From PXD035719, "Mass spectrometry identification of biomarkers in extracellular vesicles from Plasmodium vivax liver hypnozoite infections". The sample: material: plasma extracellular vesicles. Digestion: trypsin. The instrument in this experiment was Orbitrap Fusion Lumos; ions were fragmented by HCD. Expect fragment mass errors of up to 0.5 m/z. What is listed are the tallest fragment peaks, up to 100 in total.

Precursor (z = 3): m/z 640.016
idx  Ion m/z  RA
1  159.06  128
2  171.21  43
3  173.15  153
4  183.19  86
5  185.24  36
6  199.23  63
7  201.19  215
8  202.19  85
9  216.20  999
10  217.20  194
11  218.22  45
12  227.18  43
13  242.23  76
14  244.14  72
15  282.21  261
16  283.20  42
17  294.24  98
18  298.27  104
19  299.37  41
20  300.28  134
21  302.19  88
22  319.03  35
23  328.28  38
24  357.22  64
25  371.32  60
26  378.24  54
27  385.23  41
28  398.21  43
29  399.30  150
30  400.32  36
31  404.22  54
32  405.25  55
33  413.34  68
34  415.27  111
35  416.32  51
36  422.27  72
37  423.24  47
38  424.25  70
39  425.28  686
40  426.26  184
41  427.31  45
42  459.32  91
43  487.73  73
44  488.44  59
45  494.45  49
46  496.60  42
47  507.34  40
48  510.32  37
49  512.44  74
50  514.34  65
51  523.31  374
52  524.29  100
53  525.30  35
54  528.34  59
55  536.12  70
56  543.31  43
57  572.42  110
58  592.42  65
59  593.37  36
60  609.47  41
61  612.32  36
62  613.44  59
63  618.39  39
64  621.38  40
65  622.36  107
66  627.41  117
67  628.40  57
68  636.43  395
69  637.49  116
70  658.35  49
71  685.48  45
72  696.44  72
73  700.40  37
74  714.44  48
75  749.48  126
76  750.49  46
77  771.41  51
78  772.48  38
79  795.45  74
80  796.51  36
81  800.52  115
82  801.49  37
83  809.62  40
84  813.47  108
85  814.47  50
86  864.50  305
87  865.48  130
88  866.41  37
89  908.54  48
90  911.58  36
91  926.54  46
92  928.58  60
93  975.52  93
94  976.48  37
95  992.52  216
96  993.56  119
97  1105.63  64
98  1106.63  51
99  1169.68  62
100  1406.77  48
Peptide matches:
1. VTVVIDWLQDILTQM[Oxidation]K (0.99)
Mods: oxidation on M15; Share of listed intensity explained: 46%; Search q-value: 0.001; Measured neutral mass: 1917.026 Da; Residues whose order the peaks leave open: V1-T2, M15-K16
Marked peaks: 294.24 = y(2), 422.27 = y(3), 523.31 = y(4), 636.43 = y(5), 749.48 = y(6), 864.50 = y(7), 992.52 = y(8), 1105.63 = y(9), 1406.77 = y(11), 201.19 = b(2), 300.28 = b(3), 399.30 = b(4), 512.44 = b(5), 627.41 = b(6), 813.47 = b(7), 926.54 = b(8), 1169.68 = b(10), 404.22 = y(3)-H2O, 405.25 = y(3)-NH3, 618.39 = y(5)-H2O, 975.52 = y(8)-NH3, 183.19 = b(2)-H2O, 282.21 = b(3)-H2O, 494.45 = b(5)-H2O, 609.47 = b(6)-H2O, 795.45 = b(7)-H2O, 908.54 = b(8)-H2O, 173.15 = a(2), 159.06 = imm(W), 400.32 = b(4) 13C, 524.29 = y(4) 13C, 628.40 = b(6) 13C, 637.49 = y(5) 13C, 750.49 = y(6) 13C, 796.51 = b(7)-H2O 13C, 814.47 = b(7) 13C, 865.48 = y(7) 13C, 976.48 = y(8)-NH3 13C, 993.56 = y(8) 13C, 1106.63 = y(9) 13C